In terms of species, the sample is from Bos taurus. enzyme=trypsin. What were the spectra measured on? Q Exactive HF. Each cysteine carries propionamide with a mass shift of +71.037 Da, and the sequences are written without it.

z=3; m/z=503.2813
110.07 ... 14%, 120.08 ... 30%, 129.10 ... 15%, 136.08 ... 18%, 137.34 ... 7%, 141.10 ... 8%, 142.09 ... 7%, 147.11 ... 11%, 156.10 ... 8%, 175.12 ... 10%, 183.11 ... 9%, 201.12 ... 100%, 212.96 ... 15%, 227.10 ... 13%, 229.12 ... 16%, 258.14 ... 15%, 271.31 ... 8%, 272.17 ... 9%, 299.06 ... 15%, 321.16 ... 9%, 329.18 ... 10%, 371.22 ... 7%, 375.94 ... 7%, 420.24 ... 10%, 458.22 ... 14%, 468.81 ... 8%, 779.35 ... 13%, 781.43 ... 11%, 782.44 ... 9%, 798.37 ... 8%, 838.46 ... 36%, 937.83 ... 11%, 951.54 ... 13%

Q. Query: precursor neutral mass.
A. It comes to 1506.822 Da, via (m/z − 1.00728) × 3.

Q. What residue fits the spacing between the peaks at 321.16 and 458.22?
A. Measured gap 137.06 versus residue mass 137.06: a match to histidine (H).

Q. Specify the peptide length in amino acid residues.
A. The peptide is 14 residues long.

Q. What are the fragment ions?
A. y1 +K at 147.11 | y2 +C at 321.16 | y3 +H at 458.22 | y6 +PLI at 781.43 | y7 +G at 838.46 | y8 +I at 951.54 | b2 +DI at 229.12 | y1-H2O at 129.10 | a2 at 201.12 | int(SGL) at 258.14 | int(IASG) at 329.18 | imm. H at 110.07

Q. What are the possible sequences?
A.
1. DIASGLIGPLIHCK - confident, 99%